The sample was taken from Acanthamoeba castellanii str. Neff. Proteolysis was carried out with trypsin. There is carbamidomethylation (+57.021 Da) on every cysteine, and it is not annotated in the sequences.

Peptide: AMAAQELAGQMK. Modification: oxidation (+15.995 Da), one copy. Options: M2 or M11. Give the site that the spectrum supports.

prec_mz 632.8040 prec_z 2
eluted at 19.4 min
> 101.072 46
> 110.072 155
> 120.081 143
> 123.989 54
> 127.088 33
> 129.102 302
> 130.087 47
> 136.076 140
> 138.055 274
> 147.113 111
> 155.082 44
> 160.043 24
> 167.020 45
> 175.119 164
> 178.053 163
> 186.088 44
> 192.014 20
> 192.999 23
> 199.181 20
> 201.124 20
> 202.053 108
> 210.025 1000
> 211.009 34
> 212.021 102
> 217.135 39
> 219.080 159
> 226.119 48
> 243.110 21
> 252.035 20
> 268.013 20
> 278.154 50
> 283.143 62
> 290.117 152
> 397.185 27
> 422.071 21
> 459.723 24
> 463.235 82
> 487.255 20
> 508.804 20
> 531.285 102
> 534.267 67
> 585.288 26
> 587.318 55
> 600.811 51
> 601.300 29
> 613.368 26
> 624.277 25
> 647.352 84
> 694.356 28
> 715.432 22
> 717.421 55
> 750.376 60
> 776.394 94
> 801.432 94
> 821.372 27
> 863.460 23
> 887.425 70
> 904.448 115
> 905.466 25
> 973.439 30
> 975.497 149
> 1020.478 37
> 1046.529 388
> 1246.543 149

Placement on M2 fits b2 at 219.080, b3 at 290.117 and y10 at 1046.529; placement on M11 does not. The modified site is M2, giving AM(ox)AAQELAGQMK.

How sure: 0.99
Ion assignments: {"147.113": "y1", "278.154": "y2", "463.235": "y4", "534.267": "y5", "647.352": "y6", "776.394": "y7", "904.448": "y8", "975.497": "y9", "1046.529": "y10", "219.080": "b2", "290.117": "b3", "129.102": "y1-H2O", "130.087": "y1-NH3", "887.425": "y8-NH3", "155.082": "b2-CH4SO", "226.119": "b3-CH4SO", "101.072": "imm(Q)"}